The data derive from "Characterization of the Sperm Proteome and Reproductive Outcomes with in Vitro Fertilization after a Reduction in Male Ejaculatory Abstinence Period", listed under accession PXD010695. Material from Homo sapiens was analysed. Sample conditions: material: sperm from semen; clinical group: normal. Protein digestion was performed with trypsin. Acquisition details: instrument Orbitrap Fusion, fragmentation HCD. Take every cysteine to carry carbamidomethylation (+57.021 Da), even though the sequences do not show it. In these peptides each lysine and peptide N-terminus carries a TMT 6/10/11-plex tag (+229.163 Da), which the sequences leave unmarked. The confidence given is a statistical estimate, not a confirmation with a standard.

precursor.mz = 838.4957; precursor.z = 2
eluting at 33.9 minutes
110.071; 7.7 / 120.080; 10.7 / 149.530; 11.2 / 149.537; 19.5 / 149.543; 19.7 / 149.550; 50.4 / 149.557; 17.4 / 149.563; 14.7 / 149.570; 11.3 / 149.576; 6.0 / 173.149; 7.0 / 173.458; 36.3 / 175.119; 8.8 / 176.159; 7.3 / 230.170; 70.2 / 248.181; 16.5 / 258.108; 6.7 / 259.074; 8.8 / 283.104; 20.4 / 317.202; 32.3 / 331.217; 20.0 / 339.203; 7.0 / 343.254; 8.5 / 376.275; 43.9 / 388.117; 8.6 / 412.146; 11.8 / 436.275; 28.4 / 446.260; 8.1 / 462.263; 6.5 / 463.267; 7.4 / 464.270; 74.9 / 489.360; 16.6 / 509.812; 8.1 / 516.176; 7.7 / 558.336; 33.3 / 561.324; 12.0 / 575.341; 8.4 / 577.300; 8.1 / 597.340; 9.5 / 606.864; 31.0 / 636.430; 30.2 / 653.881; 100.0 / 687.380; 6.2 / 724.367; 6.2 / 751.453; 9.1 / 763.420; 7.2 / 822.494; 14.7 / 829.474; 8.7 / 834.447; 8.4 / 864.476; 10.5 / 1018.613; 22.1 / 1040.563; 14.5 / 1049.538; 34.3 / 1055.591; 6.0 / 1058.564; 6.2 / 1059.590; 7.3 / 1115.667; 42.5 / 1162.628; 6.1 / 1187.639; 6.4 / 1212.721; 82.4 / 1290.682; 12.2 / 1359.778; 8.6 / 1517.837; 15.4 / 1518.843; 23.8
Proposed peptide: SFPPPVADFIK (near certain, 99%)
Calculated monoisotopic mass: 1674.9751 Da | Precursor mass error: +1.1 ppm | Explained intensity: 49% | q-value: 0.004 | Specificity: one end was not made by the enzyme
Peaks accounted for:
120.080	imm. F
230.170	cleaved tag
317.202	b1
376.275	y1
436.275	a2
446.260	b2-H2O
464.270	b2
489.360	y2
509.812	y7^2
558.336	y8^2
561.324	b3
577.300	int(PPPVAD)
606.864	y9^2
636.430	y3
751.453	y4
822.494	y5
1018.613	y7
1040.563	b8
1115.667	y8
1187.639	b9
1212.721	y9
1359.778	y10